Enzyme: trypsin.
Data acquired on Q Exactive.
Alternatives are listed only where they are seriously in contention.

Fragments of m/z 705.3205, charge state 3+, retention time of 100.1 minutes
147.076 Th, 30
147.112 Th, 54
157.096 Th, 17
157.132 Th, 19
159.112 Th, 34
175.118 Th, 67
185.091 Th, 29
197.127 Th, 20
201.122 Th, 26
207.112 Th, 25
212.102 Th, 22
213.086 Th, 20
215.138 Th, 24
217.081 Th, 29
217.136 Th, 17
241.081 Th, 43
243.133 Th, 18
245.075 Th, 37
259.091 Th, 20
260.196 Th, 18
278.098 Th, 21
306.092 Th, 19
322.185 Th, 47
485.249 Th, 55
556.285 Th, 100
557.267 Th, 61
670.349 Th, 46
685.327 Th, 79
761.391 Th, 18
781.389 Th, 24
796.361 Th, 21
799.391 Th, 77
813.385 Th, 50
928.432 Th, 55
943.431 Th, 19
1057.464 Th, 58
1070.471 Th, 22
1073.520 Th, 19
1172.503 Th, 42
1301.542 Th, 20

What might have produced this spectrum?
- GIRDDIEEEDEQEAYFR: 90%

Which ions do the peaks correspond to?
175.118 -> y1 +R, 322.185 -> y2 +F, 485.249 -> y3 +Y, 556.285 -> y4 +A, 685.327 -> y5 +E, 813.385 -> y6 +Q, 557.267 -> b5, 670.349 -> b6 +I, 799.391 -> b7 +E, 928.432 -> b8 +E, 1172.503 -> b10 +ED, 1301.542 -> b11 +E, 796.361 -> y6-NH3, 1057.464 -> precursor²⁺, 215.138 -> IE-CO internal, 217.081 -> ED-CO internal, 241.081 -> EE-H2O internal, 243.133 -> IE internal, 245.075 -> ED internal, 259.091 -> EE internal

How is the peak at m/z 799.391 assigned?
m/z 799.391 is labelled b7, which refers to the first 7 residues (GIRDDIE), charge 1+.